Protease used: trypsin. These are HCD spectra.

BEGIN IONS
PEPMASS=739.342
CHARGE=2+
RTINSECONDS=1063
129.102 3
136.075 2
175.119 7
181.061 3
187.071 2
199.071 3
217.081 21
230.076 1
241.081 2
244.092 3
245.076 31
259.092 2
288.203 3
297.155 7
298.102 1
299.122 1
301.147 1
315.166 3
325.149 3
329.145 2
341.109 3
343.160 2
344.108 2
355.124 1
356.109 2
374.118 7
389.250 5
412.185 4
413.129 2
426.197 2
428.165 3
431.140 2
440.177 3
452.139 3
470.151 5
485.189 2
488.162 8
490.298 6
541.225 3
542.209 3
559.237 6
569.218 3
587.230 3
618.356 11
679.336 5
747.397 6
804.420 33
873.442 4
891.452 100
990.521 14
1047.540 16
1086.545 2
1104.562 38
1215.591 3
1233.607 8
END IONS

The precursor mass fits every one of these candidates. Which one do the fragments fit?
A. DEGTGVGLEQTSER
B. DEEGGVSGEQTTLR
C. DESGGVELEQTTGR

Choice B, DEEGGVSGEQTTLR.

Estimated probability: 0.99
What each peak is:
mz,ion
175.119,y1
187.071,internal-EG
217.081,a2
241.081,internal-EE-18
244.092,internal-EGG
245.076,b2
259.092,internal-EE
288.203,y2
343.160,internal-EGGV
356.109,b3-18
374.118,b3
389.250,y3
413.129,b4-18
431.140,b4
470.151,b5-18
488.162,b5
490.298,y4
559.237,a6
569.218,b6-18
587.230,b6
618.356,y5
747.397,y6
804.420,y7
873.442,y8-18
891.452,y8
990.521,y9
1047.540,y10
1086.545,y11-18
1104.562,y11
1215.591,y12-18
1233.607,y12